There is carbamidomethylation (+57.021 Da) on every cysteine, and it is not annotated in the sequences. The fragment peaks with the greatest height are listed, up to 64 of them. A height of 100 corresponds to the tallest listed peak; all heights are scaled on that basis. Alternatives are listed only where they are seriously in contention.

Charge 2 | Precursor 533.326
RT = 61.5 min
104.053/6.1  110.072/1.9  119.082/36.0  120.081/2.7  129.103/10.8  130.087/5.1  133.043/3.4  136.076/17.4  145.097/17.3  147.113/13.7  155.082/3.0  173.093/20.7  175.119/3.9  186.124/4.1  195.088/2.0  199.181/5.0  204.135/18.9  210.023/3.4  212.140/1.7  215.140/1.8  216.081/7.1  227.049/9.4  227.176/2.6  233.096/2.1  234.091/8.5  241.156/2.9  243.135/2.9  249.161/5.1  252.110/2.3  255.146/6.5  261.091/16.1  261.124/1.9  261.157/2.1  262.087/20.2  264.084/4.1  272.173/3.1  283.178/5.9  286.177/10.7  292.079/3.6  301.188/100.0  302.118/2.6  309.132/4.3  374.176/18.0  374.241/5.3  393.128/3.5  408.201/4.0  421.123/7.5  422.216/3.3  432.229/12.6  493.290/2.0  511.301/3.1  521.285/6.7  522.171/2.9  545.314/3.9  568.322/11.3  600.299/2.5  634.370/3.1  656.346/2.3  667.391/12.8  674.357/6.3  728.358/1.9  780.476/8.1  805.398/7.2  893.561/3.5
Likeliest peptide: TALLVGHNIK
Certainty: 99%
Theoretical neutral mass: 1064.6342 Da
Bonds covered: 7 of 9
Protein: Electron transfer flavoprotein FAD-binding domain protein (etfA, D5RDU7)
Residues: 97-106
Precursor neutral mass: 1064.637 Da
Specificity: one end was not made by the enzyme
Peak labels: 147.11 = y1+ +K | 374.24 = y3+ +NI | 511.30 = y4+ +H | 568.32 = y5+ +G | 667.39 = y6+ +V | 780.48 = y7+ +L | 893.56 = y8+ +L | 173.09 = b2+ +TA | 286.18 = b3+ +L | 129.10 = y1-H2O+ | 130.09 = y1-NH3+ | 493.29 = y4-H2O+ | 155.08 = b2-H2O+ | 145.10 = a2+ | 309.13 = internal GHN | 408.20 = internal VGHN | 422.22 = internal GHNI | 110.07 = Imm-H

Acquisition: The origin of the sample is Fusobacterium nucleatum subsp. nucleatum ATCC 23726. Experimental condition: strain: ATCC 23726; material: cells; genome: NZ_CP028109.1. enzyme=trypsin. The peptide ions were fragmented by HCD; the mass spectrometer was Orbitrap Fusion.